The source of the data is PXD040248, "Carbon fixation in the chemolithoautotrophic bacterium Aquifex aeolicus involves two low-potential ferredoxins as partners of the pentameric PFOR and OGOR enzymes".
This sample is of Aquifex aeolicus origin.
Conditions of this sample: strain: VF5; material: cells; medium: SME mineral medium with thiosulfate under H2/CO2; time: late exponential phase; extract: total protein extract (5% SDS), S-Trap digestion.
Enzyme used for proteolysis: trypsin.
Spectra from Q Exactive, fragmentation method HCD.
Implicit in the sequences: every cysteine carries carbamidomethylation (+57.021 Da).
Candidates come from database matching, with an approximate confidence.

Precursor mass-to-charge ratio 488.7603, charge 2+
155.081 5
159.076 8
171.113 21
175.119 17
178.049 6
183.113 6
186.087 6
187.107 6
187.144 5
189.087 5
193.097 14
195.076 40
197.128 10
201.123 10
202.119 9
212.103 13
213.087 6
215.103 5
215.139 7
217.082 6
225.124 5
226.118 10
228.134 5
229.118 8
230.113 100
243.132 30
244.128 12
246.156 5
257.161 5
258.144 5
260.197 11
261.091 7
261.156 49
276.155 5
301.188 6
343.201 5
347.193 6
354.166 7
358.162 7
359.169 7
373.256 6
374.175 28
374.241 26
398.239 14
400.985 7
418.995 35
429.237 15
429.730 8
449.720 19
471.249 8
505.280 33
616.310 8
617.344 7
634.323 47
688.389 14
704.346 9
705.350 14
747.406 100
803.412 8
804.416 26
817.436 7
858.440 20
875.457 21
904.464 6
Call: TQIEMLNK
Probability correct: 0.99
Modifications: none
Elemental formula: C41H73N11O14S
Calculated mass: 975.5059 Da
Precursor error: +0.1 ppm
Intensity explained: 54%
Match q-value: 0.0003
Order not fixed by the main ion series: N7-K8
Fragment annotation:
155.081 5 n/a
159.076 8 n/a
171.113 21 n/a
175.119 17 n/a
178.049 6 n/a
183.113 6 n/a
186.087 6 n/a
187.107 6 n/a
187.144 5 n/a
189.087 5 n/a
193.097 14 n/a
195.076 40 n/a
197.128 10 n/a
201.123 10 n/a
202.119 9 a2
212.103 13 b2-H2O
213.087 6 b2-NH3
215.103 5 n/a
215.139 7 int IE-CO
217.082 6 n/a
225.124 5 int IE-H2O
226.118 10 n/a
228.134 5 int LN
229.118 8 n/a
230.113 100 b2
243.132 30 int IE
244.128 12 y2-NH3
246.156 5 n/a
257.161 5 n/a
258.144 5 n/a
260.197 11 n/a
261.091 7 int EM
261.156 49 y2
276.155 5 n/a
301.188 6 n/a
343.201 5 b3
347.193 6 n/a
354.166 7 n/a
358.162 7 n/a
359.169 7 n/a
373.256 6 n/a
374.175 28 int IEM
374.241 26 y3
398.239 14 n/a
400.985 7 n/a
418.995 35 n/a
429.237 15 n/a
429.730 8 n/a
449.720 19 n/a
471.249 8 n/a
505.280 33 y4
616.310 8 y5-H2O
617.344 7 n/a
634.323 47 y5
688.389 14 n/a
704.346 9 n/a
705.350 14 n/a
747.406 100 y6
803.412 8 n/a
804.416 26 n/a
817.436 7 n/a
858.440 20 y7-NH3
875.457 21 y7
904.464 6 n/a